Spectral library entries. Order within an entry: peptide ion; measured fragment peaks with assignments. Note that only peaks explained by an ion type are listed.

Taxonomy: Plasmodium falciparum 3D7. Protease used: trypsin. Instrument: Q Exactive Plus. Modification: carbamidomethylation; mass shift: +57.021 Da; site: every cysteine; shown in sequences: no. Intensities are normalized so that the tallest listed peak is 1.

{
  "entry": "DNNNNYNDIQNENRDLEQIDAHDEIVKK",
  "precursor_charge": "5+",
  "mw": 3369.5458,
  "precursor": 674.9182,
  "peak_list": [[1054.552, 0.245, "y9"], [964.345, 0.272, "b8"], [947.301, 0.156, "b8-NH3"], [939.525, 0.108, "y8"], [879.442, 0.244, "y22 3+"], [868.484, 0.102, "y7"], [841.424, 0.211, "y21 3+"], [765.385, 0.636, "y19 3+"], [735.269, 0.253, "b6"], [731.435, 0.169, "y6"], [722.701, 0.373, "y18 3+"], [718.235, 0.135, "b6-NH3"], [639.842, 0.116, "y11-NH3 2+"], [584.324, 0.140, "y10 2+"], [572.205, 0.332, "b5"], [555.178, 0.233, "b5-NH3"], [527.783, 0.160, "y9 2+"], [470.266, 0.232, "y8 2+"], [458.164, 0.100, "b4"], [393.142, 0.095, "internal YND"], [275.208, 0.228, "y2"], [243.109, 0.116, "internal QN"], [230.077, 0.343, "b2"], [229.119, 0.221, "internal DI"], [212.067, 0.137, "b2-H2O"], [202.083, 0.100, "a2"], [201.124, 0.298, "internal DI-CO"], [147.113, 0.587, "y1"], [136.076, 1.000, "Imm-Y"], [130.087, 0.329, "y1-NH3"], [129.103, 0.984, "y1-H2O"], [110.072, 0.186, "Imm-H"], [101.071, 0.186, "Imm-Q"]]
}
Confidence in the match: almost certain

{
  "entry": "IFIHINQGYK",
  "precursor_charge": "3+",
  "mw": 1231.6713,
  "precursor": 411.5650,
  "peak_list": [[859.444, 0.366, "y7"], [842.421, 0.034, "y7-NH3"], [722.384, 0.519, "y6"], [705.357, 0.035, "y6-NH3"], [609.300, 0.368, "y5"], [592.273, 0.062, "y5-NH3"], [560.302, 0.171, "y9 2+"], [511.305, 0.042, "b4"], [495.253, 0.049, "y4"], [493.252, 0.036, "internal HINQ"], [486.768, 0.157, "y8 2+"], [483.311, 0.024, "a4"], [478.225, 0.052, "y4-NH3"], [477.245, 0.027, "y4-H2O"], [463.192, 0.019, "internal NQGY"], [430.225, 1.000, "y7 2+"], [421.713, 0.051, "y7-NH3 2+"], [413.212, 0.017, "internal INQG"], [398.219, 0.240, "internal FIH"], [367.199, 0.109, "y3"], [365.195, 0.024, "internal HIN"], [364.236, 0.036, "internal IHI"], [310.176, 0.071, "y2"], [300.131, 0.054, "internal NQG"], [261.160, 0.090, "b2"], [251.151, 0.309, "internal IH"], [243.110, 0.045, "internal NQ"], [233.165, 0.572, "a2"], [228.134, 0.015, "internal IN"], [223.156, 0.202, "internal IH-CO"], [147.113, 0.253, "y1"], [136.076, 0.252, "Imm-Y"], [130.087, 0.176, "y1-NH3"], [129.103, 0.236, "y1-H2O"], [120.081, 0.682, "Imm-F"], [110.072, 0.555, "Imm-H"], [101.072, 0.021, "Imm-Q"]]
}
Confidence in the match: almost certain

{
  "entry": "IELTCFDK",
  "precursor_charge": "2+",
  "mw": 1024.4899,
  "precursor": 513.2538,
  "peak_list": [[912.417, 0.573, "y7"], [894.406, 0.159, "y7-H2O"], [783.372, 1.000, "y6"], [765.360, 0.074, "y6-H2O"], [670.288, 0.416, "y5"], [652.278, 0.026, "y5-H2O"], [569.240, 0.293, "y4"], [524.182, 0.054, "internal TCFD"], [423.133, 0.118, "internal CFD"], [409.209, 0.198, "y3"], [375.169, 0.048, "internal LTC"], [357.160, 0.089, "internal LTC-H2O"], [308.108, 0.039, "internal CF"], [280.111, 0.056, "internal CF-CO"], [262.139, 0.124, "y2"], [262.086, 0.091, "internal TC"], [243.134, 0.609, "b2"], [215.140, 0.904, "a2"], [147.113, 0.182, "y1"], [133.044, 0.086, "Imm-C(cam)"], [130.087, 0.094, "y1-NH3"], [129.103, 0.219, "y1-H2O"], [120.081, 0.134, "Imm-F"], [102.056, 0.088, "Imm-E"]]
}
Confidence in the match: almost certain

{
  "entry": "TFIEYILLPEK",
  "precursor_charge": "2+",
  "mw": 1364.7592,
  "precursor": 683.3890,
  "peak_list": [[1117.651, 0.233, "y9"], [1004.569, 0.247, "y8"], [875.526, 0.238, "y7"], [767.397, 0.030, "b6"], [749.385, 0.019, "b6-H2O"], [712.463, 0.114, "y6"], [654.315, 0.030, "b5"], [636.303, 0.027, "b5-H2O"], [599.378, 0.119, "y5"], [519.283, 0.152, "internal IEYI"], [491.250, 0.027, "b4"], [486.294, 0.215, "y4"], [468.283, 0.027, "y4-H2O"], [406.198, 0.153, "internal IEY"], [388.188, 0.021, "internal IEY-H2O"], [373.209, 0.743, "y3"], [362.207, 0.080, "b3"], [355.198, 0.038, "y3-H2O"], [344.198, 0.020, "b3-H2O"], [293.114, 0.054, "internal EY"], [277.155, 0.049, "internal YI"], [276.157, 0.031, "y2"], [265.118, 0.026, "internal EY-CO"], [261.159, 0.031, "internal FI"], [258.145, 0.041, "y2-H2O"], [249.161, 0.030, "internal YI-CO"], [249.124, 0.529, "b2"], [243.135, 0.137, "internal IE"], [233.165, 0.064, "internal FI-CO"], [227.176, 0.051, "internal IL"], [227.103, 0.108, "internal PE"], [221.129, 1.000, "a2"], [215.140, 0.083, "internal IE-CO"], [211.145, 0.018, "internal LP"], [199.181, 0.078, "internal IL-CO"], [199.108, 0.042, "internal PE-CO"], [147.113, 0.098, "y1"], [136.076, 0.091, "Imm-Y"], [130.087, 0.037, "y1-NH3"], [129.103, 0.093, "y1-H2O"], [120.081, 0.229, "Imm-F"]]
}
Confidence in the match: almost certain

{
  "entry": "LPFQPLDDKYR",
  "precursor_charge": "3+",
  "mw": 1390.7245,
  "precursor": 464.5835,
  "peak_list": [[1034.525, 0.087, "y8"], [1017.512, 0.049, "y8-NH3"], [906.471, 1.000, "y7"], [809.418, 0.108, "y6"], [698.349, 0.064, "internal PFQPLD"], [696.331, 0.308, "y5"], [640.330, 0.123, "y10 2+ isotope"], [639.830, 0.105, "y10 2+"], [591.301, 0.111, "y9 2+"], [581.305, 0.236, "y4"], [509.258, 0.449, "y8-NH3 2+"], [508.763, 0.311, "y8-H2O 2+"], [486.271, 0.092, "b4"], [470.240, 0.087, "internal PFQP"], [466.278, 0.196, "y3"], [453.738, 0.425, "y7 2+"], [426.888, 0.443, "y10 3+"], [373.188, 0.389, "internal PFQ"], [338.183, 0.229, "y2"], [326.174, 0.057, "internal PLD"], [291.156, 0.407, "y4 2+"], [276.134, 0.214, "internal FQ"], [245.129, 0.274, "internal PF"], [233.643, 0.104, "y3 2+"], [226.118, 0.074, "internal QP"], [225.130, 0.069, "y3-NH3 2+"], [217.134, 0.404, "internal PF-CO"], [211.144, 0.106, "b2"], [183.150, 0.221, "a2"], [175.120, 0.195, "y1"], [136.076, 0.412, "Imm-Y"], [120.081, 0.875, "Imm-F"], [101.072, 0.147, "Imm-Q"]]
}
Confidence in the match: almost certain